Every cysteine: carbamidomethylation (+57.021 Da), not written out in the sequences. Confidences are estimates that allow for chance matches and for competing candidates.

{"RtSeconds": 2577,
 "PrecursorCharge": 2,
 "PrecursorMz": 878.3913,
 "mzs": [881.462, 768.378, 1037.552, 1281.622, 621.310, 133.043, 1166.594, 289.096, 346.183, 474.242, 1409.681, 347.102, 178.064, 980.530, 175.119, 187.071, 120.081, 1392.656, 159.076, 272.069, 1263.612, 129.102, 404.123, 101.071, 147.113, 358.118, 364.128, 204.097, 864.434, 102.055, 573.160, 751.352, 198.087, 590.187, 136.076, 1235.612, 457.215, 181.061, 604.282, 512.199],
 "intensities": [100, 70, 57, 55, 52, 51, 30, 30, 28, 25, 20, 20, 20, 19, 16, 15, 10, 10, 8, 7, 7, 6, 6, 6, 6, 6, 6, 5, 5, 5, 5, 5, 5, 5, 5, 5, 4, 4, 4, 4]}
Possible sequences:
  GECQS(fo)EGVLFFQGNR (prob. 0.90)
Chemical formula: C74H110N22O26S
Theoretical neutral mass: 1754.7682 Da
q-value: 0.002
Residues whose order the peaks leave open: G1-E2, G13-N14
Identified fragments: 175.119 is y1 +R | 346.183 is y3 +GN | 474.242 is y4 +Q | 621.310 is y5 +F | 768.378 is y6 +F | 881.462 is y7 +L | 980.530 is y8 +V | 1037.552 is y9 +G | 1166.594 is y10 +E | 1281.622 is y11 +S(fo) | 1409.681 is y12 +Q | 187.071 is b2 +GE | 347.102 is b3 +C | 590.187 is b5 +QS(fo) | 457.215 is y4-NH3 | 604.282 is y5-NH3 | 751.352 is y6-NH3 | 864.434 is y7-NH3 | 1263.612 is y11-H2O | 1392.656 is y12-NH3 | 573.160 is b5-NH3 | 159.076 is a2 | 289.096 is internal-CQ | 404.123 is internal-CQS(fo) | 101.071 is imm(Q) | 102.055 is imm(E) | 120.081 is imm(F) | 133.043 is imm(C(cam))

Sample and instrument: Species: Mus musculus. Digestion of the proteins employed trypsin. Peptide fragmentation: HCD.